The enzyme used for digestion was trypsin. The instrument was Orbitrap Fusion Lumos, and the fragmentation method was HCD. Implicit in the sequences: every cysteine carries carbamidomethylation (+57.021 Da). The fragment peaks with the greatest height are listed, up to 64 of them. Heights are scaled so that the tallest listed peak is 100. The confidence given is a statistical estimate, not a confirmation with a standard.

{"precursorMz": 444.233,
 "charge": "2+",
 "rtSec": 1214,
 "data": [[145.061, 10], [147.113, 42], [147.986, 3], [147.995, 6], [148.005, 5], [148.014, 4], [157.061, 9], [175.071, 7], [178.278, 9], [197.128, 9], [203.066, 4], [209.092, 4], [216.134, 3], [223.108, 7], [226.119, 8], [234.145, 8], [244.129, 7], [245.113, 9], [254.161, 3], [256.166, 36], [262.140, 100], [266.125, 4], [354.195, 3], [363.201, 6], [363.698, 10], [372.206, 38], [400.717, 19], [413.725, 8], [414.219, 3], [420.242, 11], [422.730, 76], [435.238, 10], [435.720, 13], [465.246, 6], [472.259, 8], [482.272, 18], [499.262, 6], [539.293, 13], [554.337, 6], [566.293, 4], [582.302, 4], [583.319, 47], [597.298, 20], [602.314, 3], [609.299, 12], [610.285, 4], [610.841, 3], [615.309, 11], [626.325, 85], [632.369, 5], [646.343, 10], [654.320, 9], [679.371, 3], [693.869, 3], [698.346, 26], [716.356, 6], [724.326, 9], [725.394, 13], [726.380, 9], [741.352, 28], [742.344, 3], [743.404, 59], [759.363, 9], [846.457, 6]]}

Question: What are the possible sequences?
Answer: [+43.0058]-TPRLDDK (0.85)

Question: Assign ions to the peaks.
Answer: [(145.061, "b1"), (147.113, "y1"), (244.129, "y2-H2O"), (245.113, "y2-NH3"), (254.161, "internal PR"), (262.140, "y2"), (363.201, "y6-H2O++"), (372.206, "y6++"), (435.720, "precursor-NH3++"), (482.272, "internal PRLD"), (597.298, "internal PRLDD"), (609.299, "b5-NH3"), (626.325, "b5"), (724.326, "b6-NH3"), (725.394, "y6-H2O"), (726.380, "y6-NH3"), (741.352, "b6"), (743.404, "y6")]

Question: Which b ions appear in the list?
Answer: b1, b5 and b6.

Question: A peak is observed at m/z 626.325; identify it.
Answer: Ion b5 is the peak at m/z 626.325: the first 5 residues (TPRLD), charge 1+.

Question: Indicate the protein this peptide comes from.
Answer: HAUS augmin-like complex subunit 3 (HAUS3, Q68CZ6, Homo sapiens), residues 91 to 97.

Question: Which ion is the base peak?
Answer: m/z 262.140, ion y2, the last 2 residues (DK), charge 1+.